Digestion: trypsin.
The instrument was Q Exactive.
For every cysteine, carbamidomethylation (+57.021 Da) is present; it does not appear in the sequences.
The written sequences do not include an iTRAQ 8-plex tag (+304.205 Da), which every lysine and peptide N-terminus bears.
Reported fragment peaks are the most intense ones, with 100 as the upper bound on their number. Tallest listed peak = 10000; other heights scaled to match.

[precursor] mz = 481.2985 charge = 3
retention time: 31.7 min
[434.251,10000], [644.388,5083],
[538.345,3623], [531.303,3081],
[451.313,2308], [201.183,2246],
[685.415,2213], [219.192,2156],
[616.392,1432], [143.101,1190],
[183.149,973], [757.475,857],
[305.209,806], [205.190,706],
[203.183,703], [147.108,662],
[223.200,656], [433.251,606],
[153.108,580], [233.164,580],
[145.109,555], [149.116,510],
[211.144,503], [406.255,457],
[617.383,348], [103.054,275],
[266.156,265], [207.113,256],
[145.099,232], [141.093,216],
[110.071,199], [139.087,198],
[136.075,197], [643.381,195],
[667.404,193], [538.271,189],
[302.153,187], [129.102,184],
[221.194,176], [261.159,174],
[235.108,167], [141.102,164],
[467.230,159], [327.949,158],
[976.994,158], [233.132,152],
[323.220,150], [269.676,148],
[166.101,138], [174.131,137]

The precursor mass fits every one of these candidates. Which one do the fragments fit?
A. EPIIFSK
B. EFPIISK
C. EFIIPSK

A, i.e. EPIIFSK.

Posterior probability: 0.99
Annotation:
183.149: int. PI-28
211.144: int. PI
261.159: y(2)-17^2+
269.676: y(2)^2+
305.209: whole tag
406.255: a(1)
434.251: b(1)
451.313: y(1)
531.303: b(2)
538.345: y(2)
616.392: a(3)
644.388: b(3)
667.404: y(3)-18
685.415: y(3)
757.475: b(4)